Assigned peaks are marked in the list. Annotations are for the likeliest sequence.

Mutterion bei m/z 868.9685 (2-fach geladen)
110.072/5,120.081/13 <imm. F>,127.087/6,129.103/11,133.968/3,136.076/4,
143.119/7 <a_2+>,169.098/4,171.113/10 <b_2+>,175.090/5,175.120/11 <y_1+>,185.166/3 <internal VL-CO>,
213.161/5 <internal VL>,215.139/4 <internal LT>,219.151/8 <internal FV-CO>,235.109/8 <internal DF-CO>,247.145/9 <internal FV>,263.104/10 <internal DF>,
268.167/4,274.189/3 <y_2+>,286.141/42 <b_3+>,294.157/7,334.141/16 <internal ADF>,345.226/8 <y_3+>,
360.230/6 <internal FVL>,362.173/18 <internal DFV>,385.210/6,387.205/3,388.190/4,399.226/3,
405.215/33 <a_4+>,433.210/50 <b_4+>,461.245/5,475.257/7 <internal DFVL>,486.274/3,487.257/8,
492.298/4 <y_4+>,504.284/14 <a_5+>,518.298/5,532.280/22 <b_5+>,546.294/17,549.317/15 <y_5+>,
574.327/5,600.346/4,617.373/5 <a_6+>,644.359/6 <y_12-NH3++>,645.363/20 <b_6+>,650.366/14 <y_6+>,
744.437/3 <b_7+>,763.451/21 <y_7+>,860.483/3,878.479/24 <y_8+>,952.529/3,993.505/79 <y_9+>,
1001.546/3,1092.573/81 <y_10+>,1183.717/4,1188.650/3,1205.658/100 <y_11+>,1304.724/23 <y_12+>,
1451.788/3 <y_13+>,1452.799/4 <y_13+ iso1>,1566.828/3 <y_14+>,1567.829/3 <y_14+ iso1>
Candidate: VADFVLVDDLTGFAVR (99%)
Modifications: none | Elemental formula: C80H125N19O24 | Calculated mass: 1735.9145 Da | Bonds covered: 14 of 15 | Protein: Adenine deaminase (ade, Q72EX7) | Position in protein: 326-341 | Observed mass: 1735.922 Da

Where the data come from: Species listed for the study: Nitratidesulfovibrio vulgaris str. Hildenborough and Methanococcus maripaludis S2. Proteins were subjected to digestion with trypsin. How were the spectra acquired? On Orbitrap Exploris 480, using HCD.